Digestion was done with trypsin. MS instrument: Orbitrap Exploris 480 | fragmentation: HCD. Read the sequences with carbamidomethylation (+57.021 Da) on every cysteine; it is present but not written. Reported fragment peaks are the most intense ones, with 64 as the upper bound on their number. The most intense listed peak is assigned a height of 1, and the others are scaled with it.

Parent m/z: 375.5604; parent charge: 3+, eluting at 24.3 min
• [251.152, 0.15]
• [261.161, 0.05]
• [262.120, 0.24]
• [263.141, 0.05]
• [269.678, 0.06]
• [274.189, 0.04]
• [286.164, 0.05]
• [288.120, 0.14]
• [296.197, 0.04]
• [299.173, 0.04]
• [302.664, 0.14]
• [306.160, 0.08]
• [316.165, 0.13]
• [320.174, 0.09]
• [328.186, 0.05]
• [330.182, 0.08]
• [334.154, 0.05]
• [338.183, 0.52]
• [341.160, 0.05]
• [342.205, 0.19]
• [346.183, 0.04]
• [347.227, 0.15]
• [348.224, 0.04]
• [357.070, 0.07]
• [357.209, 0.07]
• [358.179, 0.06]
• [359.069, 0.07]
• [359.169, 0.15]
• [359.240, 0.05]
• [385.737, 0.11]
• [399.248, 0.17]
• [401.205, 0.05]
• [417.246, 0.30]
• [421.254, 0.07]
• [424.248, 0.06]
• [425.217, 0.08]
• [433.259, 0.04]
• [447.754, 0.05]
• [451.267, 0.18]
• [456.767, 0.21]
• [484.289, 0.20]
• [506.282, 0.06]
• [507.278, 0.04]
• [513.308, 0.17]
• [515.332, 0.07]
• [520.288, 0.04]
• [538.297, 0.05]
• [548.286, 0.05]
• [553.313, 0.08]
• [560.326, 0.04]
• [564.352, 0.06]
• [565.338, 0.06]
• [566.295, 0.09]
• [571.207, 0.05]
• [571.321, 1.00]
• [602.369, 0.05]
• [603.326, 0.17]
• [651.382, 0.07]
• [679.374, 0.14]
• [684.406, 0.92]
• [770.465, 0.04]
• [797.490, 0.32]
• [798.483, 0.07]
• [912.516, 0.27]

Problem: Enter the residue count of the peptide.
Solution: It has 10 residues.

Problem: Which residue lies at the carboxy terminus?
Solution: Lysine (K).

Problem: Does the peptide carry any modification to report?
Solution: No, nothing to report.

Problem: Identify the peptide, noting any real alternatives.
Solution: VLDLISHISK
P(correct): 99%

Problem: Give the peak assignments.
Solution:
251.152  internal HI
286.164  y5++
320.174  internal ISH-H2O
328.186  b3
338.183  internal ISH
342.205  internal LDL
347.227  y3
399.248  y7++
425.217  internal SHIS
447.754  y8-H2O++
451.267  internal LISH
456.767  y8++
484.289  y4
513.308  y9++
553.313  y5-H2O
571.321  y5
684.406  y6
797.490  y7
912.516  y8

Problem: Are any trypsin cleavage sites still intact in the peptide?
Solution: None.